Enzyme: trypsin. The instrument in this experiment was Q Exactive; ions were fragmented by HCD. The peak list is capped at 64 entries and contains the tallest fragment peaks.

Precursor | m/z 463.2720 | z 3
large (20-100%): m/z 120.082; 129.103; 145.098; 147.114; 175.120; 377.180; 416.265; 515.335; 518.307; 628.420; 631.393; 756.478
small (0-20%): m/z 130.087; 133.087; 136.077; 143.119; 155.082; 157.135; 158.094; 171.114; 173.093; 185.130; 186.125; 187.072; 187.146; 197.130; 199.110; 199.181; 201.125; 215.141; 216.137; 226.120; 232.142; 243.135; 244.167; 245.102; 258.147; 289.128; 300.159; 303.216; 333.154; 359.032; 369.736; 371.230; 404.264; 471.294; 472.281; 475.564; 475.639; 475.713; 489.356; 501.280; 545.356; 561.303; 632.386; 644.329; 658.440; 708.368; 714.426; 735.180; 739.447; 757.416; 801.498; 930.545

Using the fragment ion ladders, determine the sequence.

Converting the precursor at m/z 463.2720 (3+) to neutral mass gives 1386.794 Da.

y ions in order from the C-terminus, measured from water plus a proton (19.018):
y1 175.120: +156.102 = R
y2 303.216: +128.096 = K
y3 404.264: +101.048 = T
y4 518.307: +114.043 = N
y5 631.393: +113.086 = L/I
y7 801.498: +170.105 = a gap, perhaps A + V, or G + L/I
y8 930.545: +129.047 = E
MH+ minus the last y ion: 457.26 = an unread stretch

Stepping through the b ions from the N-terminus, beginning from a proton (1.007):
b2 216.137: +215.130 = a gap, perhaps K + S
b(n) 644.329: +428.192 = an unread stretch
b(n) 757.416: +113.087 = L/I

Between the cleavages of b 216.137 and y 930.545, by the precursor mass: 242.13 = a gap, perhaps E + L/I, or K + N
Between the cleavages of b 644.329 and y 801.498, by the precursor mass: 57.02 = G

These singly charged ions give only part of the sequence: <215.130><242.13>EGLLNTKR. Mass does not tell L from I, so L stands for either.

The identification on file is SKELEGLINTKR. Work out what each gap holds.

The gap of 215.130 is SK, calculated 215.127.
The gap of 242.13 is EL, calculated 242.127.
Its calculated mass is 1386.783 Da, and the precursor gives 1386.794.

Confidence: 0.98
Peak assignments: {"y(1)-NH3": 158.094, "b(3)^2+": 173.093, "y(1)": 175.120, "b(2)-NH3": 199.110, "b(2)": 216.137, "int. LEG": 300.159, "y(2)": 303.216, "int. KEL": 371.230, "y(3)": 404.264, "y(4)-NH3": 501.280, "y(4)": 518.307, "y(5)": 631.393, "b(6)": 644.329, "b(7)": 757.416, "y(7)": 801.498, "y(8)": 930.545}